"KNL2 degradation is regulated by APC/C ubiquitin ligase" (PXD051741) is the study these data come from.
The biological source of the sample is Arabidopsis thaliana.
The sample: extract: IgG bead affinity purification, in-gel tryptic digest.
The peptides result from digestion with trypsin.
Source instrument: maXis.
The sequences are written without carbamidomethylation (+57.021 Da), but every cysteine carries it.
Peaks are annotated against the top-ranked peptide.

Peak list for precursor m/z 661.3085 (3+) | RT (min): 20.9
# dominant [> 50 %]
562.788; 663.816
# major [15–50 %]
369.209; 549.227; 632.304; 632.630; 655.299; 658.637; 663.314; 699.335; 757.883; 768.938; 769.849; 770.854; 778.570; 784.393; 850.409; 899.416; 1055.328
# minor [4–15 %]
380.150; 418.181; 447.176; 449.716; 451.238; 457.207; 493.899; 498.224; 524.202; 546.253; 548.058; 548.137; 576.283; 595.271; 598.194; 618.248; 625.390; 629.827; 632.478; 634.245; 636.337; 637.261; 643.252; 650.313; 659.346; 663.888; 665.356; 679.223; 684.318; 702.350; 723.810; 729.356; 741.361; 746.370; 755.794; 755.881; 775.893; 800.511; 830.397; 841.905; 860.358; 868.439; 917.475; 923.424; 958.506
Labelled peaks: [(562.79, "y9^2"), (663.82, "y11^2"), (784.39, "y14^2"), (699.34, "y12^2"), (899.42, "y16^2"), (655.30, "parent-H2O^3"), (841.91, "y15^2"), (755.88, "y13^2"), (723.81, "b14-NH3^2")]
Matches:
1. SPDDGIASDHRPTNACIR	90%
Modified residues: only the fixed ones | Chemical formula: C79H128N28O30S | Calculated mass: 1980.9072 Da | Backbone bonds with an ion: 7 of 17 | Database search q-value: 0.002 | Measured neutral mass: 1980.904 Da